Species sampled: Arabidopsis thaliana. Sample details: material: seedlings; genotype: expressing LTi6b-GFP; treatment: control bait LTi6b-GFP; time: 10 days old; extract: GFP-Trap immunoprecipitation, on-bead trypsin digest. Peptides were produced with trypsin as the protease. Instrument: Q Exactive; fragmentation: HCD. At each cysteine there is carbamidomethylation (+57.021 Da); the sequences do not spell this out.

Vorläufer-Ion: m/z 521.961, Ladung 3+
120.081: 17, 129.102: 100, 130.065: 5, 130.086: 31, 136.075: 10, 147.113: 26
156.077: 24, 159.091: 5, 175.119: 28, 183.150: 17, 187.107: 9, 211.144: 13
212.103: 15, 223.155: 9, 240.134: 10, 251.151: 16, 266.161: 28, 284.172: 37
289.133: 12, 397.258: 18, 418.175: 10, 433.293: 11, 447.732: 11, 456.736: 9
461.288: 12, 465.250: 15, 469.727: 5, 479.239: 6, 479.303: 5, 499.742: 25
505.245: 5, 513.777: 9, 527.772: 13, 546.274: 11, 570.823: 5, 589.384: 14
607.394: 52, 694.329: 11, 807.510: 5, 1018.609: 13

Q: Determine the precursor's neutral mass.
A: Using (m/z − 1.00728) × 3, the mass is 1562.861 Da.

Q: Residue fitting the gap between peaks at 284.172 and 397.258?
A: Gap: 113.086 | Match: leucine or isoleucine (L/I) | Residue mass: 113.084

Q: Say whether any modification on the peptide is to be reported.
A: No, none to report.

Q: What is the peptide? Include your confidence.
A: KECKPNSLPILHK
Confidence in the match: confident

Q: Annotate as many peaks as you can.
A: [(129.102, "y(1)-H2O"), (130.086, "y(1)-NH3"), (147.113, "y(1)"), (240.134, "b(2)-H2O"), (266.161, "y(2)-H2O"), (284.172, "y(2)"), (397.258, "y(3)"), (418.175, "b(3)"), (461.288, "y(8)++"), (479.239, "b(8)++"), (527.772, "b(9)++"), (546.274, "b(4)"), (607.394, "y(5)"), (807.510, "y(7)"), (1018.609, "y(9)")]

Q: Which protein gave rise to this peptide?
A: Large ribosomal subunit protein uL24c (RPL24, P92959), residues 58 to 70 (not unique: other genes encoding it, 2).

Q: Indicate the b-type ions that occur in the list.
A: b3, b4, b8 and b9.